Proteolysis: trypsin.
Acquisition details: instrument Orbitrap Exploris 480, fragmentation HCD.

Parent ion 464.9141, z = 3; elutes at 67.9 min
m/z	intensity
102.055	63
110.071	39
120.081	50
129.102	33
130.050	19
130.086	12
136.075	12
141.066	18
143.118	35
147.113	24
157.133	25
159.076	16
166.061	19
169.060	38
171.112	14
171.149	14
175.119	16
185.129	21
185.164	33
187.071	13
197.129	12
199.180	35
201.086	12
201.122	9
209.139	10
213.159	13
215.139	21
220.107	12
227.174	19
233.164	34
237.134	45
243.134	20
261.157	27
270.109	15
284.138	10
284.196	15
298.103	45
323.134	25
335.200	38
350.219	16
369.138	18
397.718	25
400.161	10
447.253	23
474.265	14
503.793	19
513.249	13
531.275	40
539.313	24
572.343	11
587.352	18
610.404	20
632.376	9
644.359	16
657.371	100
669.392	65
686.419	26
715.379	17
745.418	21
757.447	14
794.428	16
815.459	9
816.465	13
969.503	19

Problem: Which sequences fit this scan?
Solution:
- EGEAIVHPWINK (prob. 0.99)

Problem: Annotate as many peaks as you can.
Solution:
a1 102.055
imm H 110.071
y1-H2O 129.102
y1-NH3 130.086
y1 147.113
a2 159.076
b2-H2O 169.060
b2 187.071
y2 261.157
internal AIV 284.196
b3-H2O 298.103
internal IVH 350.219
b4-H2O 369.138
y6++ 397.718
y7++ 447.253
y8++ 503.793
y9++ 539.313
y5 657.371
y6 794.428